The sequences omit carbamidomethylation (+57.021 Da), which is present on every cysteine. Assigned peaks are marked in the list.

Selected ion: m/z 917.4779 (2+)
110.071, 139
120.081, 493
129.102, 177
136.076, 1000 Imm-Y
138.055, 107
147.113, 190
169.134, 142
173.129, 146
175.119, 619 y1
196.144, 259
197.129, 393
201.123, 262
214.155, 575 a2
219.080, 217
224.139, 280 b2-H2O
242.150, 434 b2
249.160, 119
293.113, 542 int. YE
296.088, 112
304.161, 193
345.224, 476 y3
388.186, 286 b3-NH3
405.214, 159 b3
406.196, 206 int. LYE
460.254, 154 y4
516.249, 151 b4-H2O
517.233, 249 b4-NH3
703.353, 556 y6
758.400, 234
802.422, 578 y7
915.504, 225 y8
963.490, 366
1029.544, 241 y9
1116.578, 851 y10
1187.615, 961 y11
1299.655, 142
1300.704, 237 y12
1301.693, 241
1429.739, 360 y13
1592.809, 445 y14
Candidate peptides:
* QLYELASNIVGWDVAR, high
PTMs: none
Theoretical neutral mass: 1832.9421 Da
Error: -0.5 ppm
Share of listed intensity explained: 71%
Backbone bonds with an ion: 12 of 15

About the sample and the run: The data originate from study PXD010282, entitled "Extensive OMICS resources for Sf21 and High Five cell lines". Organisms in this study: Spodoptera frugiperda and Trichoplusia ni. Sample details: strain: Sf21; material: cells; extract: tryptic peptides, high pH reversed-phase prefractionated; method: MaxQuant Andromeda peak list, HCD FTMS. The digestion used trypsin. The peak lists were processed by MaxQuant, which moves fragments of known charge to their 1+ m/z.